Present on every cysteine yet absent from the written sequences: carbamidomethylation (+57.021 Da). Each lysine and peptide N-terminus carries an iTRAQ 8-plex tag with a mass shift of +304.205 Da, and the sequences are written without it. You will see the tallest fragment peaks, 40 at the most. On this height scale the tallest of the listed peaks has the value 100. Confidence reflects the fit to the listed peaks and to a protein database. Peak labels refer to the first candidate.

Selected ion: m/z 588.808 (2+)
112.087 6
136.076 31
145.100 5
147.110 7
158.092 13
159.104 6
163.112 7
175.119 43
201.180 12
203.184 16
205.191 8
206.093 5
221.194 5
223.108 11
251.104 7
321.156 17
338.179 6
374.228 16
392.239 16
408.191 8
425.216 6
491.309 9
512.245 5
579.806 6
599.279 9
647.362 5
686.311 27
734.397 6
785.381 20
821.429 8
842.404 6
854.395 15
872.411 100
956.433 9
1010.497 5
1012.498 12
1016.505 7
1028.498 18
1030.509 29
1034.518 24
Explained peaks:
175.119	y1
338.179	y2
425.216	y3
512.245	y4
599.279	y5
686.311	y6
785.381	y7
392.239	b1
491.309	b2
158.092	y1-NH3
321.156	y2-NH3
408.191	y3-NH3
647.362	b4-H2O
734.397	b5-H2O
821.429	b6-H2O
579.806	precursor-H2O 2+
223.108	internal-SY-CO
251.104	internal-SY
112.087	immonium R-NH3
136.076	immonium Y
Peptide: SVSSSSYR - 0.99
PTMs: only the fixed ones
Elemental formula: C42[13C]7H81N14[15N]O18
Calculated monoisotopic mass: 1175.6089 Da
Share of listed intensity explained: 46%
Bond coverage: 7 of 7
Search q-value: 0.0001
Taxon: Capra hircus
Measured neutral mass: 1175.601 Da
Order taken from the database: none

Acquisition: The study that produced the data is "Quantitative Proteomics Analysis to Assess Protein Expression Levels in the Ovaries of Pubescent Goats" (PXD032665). The sample comes from Capra hircus. Conditions of this sample: strain: Anhui white goat; material: ovary; itraq mix: prepubertal and pubertal ovaries. Digestion: trypsin. Recorded on Q Exactive HF.